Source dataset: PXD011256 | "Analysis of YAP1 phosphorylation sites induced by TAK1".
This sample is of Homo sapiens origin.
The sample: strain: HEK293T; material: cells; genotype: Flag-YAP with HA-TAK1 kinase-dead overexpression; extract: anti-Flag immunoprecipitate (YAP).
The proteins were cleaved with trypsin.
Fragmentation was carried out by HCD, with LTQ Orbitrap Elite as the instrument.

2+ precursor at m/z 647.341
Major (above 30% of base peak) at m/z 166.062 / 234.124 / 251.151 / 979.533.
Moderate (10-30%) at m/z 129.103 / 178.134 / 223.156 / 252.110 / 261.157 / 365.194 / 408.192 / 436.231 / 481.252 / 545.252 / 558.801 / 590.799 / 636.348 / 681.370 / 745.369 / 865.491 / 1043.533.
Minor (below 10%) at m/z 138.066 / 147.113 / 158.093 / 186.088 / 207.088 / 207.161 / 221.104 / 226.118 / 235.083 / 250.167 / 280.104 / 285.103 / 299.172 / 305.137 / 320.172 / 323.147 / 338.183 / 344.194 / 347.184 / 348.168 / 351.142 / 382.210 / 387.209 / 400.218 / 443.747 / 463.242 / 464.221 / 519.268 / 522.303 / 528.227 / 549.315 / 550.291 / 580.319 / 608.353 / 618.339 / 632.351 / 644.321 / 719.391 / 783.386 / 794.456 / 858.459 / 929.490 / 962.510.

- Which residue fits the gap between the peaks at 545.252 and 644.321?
  A residue mass of 99.068, that of valine (V), matches the observed gap of 99.069.

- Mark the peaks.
  147.113 -> y1 +K, 261.157 -> y2 +N, 408.192 -> y3 +M[+15.9949], 545.252 -> y4 +H, 644.321 -> y5 +V, 745.369 -> y6 +T, 858.459 -> y7 +I, 929.490 -> y8 +A, 1043.533 -> y9 +N, 590.799 -> y10(2+) +H, 251.151 -> b2 +IH, 365.194 -> b3 +N, 436.231 -> b4 +A, 549.315 -> b5 +I, 443.747 -> b8(2+) +TVH, 129.103 -> y1-H2O, 344.194 -> y3-CH4SO, 481.252 -> y4-CH4SO, 528.227 -> y4-NH3, 580.319 -> y5-CH4SO, 681.370 -> y6-CH4SO, 794.456 -> y7-CH4SO, 865.491 -> y8-CH4SO, 979.533 -> y9-CH4SO, 558.801 -> y10-CH4SO(2+), 347.184 -> b3-H2O, 348.168 -> b3-NH3, 632.351 -> b6-H2O, 223.156 -> a2, 158.093 -> internal-NA-CO, 186.088 -> internal-NA, 252.110 -> internal-HN, 285.103 -> internal-HM[+15.9949], 299.172 -> internal-NAI, 320.172 -> internal-TVH-H2O, 323.147 -> internal-HNA, 338.183 -> internal-TVH, 400.218 -> internal-NAIT

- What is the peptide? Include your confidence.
  IHNAITVHM[+15.9949]NK
Certainty: 99%

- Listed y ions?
  y1, y2, y3, y4, y5, y6, y7, y8, y9 and y10.

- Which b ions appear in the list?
  b2, b3, b4, b5 and b8.